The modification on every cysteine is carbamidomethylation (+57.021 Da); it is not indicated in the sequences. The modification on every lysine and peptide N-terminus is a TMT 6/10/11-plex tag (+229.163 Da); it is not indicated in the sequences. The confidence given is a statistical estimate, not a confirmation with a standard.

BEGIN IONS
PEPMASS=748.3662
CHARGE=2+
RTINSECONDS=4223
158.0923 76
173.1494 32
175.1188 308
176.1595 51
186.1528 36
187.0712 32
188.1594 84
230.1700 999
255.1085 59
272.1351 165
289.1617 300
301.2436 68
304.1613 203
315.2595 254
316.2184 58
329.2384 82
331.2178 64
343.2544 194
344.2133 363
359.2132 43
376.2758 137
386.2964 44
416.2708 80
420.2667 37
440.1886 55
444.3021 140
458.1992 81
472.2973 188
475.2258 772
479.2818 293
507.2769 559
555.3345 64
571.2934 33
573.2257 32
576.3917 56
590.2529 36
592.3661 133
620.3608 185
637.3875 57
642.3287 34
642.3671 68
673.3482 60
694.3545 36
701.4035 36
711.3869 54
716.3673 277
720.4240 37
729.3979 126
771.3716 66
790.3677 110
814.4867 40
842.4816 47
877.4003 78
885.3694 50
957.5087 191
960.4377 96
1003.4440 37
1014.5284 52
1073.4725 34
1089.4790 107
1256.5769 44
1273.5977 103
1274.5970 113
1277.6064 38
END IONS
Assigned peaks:
175.1188: y1+
289.1617: y2+
475.2258: y4+
590.2529: y5+
790.3677: y7+
877.4003: y8+
343.2544: b1+
472.2973: b2+
158.0923: y1-NH3+
272.1351: y2-NH3+
458.1992: y4-NH3+
573.2257: y5-NH3+
960.4377: y9-CH4SO+
1089.4790: y10-CH4SO+
555.3345: b3-CH4SO+
642.3671: b4-CH4SO+
729.3979: b5-CH4SO+
842.4816: b6-CH4SO+
957.5087: b7-CH4SO+
1014.5284: b8-CH4SO+
315.2595: a1+
444.3021: a2+
716.3673: precursor-CH4SO++
230.1700: tag ion
Ranked matches:
#1 IEM[+15.9949]SSLDGENR [99%]
Formula: C57[13C]4H103N16[15N]O24S | Theoretical neutral mass: 1494.7187 Da | Mass error: -0.6 ppm | Backbone bonds with an ion: 8 of 10 | Residues the ladder does not order: S5-L6, G8-E9

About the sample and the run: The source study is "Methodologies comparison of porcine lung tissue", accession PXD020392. The biological material was derived from Sus scrofa domesticus. Conditions of this sample: material: lung tissue; tmt mix: control and hydrogen sulfide inhalation lung samples; fraction: fraction 4. The proteins had been digested by trypsin. For these measurements the instrument was Orbitrap Fusion Lumos and fragmentation was done by HCD.